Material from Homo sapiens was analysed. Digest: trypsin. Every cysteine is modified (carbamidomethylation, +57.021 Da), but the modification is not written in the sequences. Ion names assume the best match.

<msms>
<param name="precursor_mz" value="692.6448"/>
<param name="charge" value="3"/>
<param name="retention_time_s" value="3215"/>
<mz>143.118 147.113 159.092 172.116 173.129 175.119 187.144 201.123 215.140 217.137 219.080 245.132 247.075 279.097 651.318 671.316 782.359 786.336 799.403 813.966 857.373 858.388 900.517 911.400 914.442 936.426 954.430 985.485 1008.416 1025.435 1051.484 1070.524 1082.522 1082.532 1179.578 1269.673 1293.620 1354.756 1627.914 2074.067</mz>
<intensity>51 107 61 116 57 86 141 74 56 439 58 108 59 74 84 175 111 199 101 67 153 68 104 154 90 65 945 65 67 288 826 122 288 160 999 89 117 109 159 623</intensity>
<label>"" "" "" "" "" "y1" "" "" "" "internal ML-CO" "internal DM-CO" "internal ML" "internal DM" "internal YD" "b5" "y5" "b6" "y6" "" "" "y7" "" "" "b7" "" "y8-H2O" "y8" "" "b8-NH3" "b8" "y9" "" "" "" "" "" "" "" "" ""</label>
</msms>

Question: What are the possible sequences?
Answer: KMLYDMENPPADEYFGR, probability 99%

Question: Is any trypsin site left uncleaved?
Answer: It contains 1, located after K1.

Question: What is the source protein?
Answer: Lipoma-preferred partner (LPP, Q93052), residues 399 to 415.

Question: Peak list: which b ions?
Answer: b5, b6, b7 and b8.